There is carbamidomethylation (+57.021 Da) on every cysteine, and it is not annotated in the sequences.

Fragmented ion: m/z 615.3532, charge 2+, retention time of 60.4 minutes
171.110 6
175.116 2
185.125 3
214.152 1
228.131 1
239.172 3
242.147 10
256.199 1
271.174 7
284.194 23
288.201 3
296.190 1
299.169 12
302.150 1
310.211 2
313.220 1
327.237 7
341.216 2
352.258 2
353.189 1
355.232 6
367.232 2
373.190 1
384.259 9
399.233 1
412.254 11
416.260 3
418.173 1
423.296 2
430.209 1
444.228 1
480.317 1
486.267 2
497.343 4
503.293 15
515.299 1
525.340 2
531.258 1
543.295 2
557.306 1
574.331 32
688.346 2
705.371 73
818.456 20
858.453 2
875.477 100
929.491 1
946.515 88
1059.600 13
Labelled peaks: 175.116 (y1) | 288.201 (y2) | 416.260 (y3) | 503.293 (y4) | 574.331 (y5) | 705.371 (y6) | 353.189 (y6^2) | 818.456 (y7) | 875.477 (y8) | 946.515 (y9) | 1059.600 (y10) | 171.110 (b2) | 284.194 (b3) | 355.232 (b4) | 412.254 (b5) | 525.340 (b6) | 271.174 (y2-NH3) | 399.233 (y3-NH3) | 486.267 (y4-NH3) | 557.306 (y5-NH3) | 688.346 (y6-NH3) | 858.453 (y8-NH3) | 929.491 (y9-NH3) | 256.199 (a3) | 327.237 (a4) | 384.259 (a5) | 497.343 (a6) | 302.150 (internal-GIM) | 373.190 (internal-AGIM) | 418.173 (internal-MASQ)
Candidates, best first:
- GIIAGIMASQIR, 0.99
Modified residues: none; Error: -3.5 ppm; Bonds covered: 10 of 11; Protein: Tail fibre protein (gp39, A9J7C8); Protein's organism: Pseudomonas phage; Residues whose order the peaks leave open: G1-I2

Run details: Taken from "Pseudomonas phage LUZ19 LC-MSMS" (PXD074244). The sample was taken from Pseudomonas phage LUZ19. Enzyme used for proteolysis: trypsin. The spectra were recorded on impact II.